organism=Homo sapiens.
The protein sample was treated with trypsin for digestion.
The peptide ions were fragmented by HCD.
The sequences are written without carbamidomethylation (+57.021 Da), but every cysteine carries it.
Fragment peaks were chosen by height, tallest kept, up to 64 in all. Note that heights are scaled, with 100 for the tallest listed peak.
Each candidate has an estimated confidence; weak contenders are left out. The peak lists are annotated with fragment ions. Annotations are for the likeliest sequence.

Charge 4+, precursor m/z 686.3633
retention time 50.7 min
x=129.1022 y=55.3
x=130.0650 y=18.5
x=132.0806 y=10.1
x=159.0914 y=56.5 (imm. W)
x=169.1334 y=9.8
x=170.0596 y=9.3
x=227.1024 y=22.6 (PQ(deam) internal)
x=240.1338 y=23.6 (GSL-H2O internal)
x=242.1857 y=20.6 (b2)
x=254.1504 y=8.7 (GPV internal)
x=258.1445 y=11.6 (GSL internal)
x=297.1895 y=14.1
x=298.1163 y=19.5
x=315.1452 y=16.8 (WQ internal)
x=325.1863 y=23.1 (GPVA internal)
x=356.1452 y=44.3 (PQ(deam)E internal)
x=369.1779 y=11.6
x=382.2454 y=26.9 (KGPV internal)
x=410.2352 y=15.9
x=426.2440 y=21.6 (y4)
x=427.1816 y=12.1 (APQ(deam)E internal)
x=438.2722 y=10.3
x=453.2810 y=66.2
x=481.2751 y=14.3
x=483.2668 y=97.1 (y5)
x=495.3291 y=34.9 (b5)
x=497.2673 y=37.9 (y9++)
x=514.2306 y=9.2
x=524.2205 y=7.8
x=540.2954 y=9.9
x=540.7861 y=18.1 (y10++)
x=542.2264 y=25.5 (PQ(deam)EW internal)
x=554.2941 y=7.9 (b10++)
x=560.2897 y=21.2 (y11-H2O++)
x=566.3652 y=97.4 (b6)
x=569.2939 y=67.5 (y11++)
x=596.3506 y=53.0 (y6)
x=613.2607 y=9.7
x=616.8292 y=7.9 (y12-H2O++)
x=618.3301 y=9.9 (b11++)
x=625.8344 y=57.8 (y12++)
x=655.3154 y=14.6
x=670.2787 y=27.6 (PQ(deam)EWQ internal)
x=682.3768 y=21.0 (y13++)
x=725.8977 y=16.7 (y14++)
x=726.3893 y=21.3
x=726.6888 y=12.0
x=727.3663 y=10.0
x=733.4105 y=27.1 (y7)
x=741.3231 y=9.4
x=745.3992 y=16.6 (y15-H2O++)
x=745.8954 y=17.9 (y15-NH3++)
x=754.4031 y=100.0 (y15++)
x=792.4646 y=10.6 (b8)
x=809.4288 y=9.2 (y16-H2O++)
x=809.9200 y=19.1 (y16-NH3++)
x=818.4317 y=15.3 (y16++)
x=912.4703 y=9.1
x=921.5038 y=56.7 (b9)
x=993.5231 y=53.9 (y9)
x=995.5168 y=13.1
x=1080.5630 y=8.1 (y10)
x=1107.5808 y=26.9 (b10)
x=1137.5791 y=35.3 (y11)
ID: LKGPVAPQ(deam)EWQGSLLGSPYHLGPGPR - 99%
Modifications: deamidation on Q8 | Chemical formula: C126H192N34O35 | Calculated monoisotopic mass: 2741.4289 Da | Error: -1.8 ppm | Cleavages seen: 17 of 25 | Protein match: Transferrin receptor protein 2 (TFR2, Q9UP52) | Observed mass: 2741.424 Da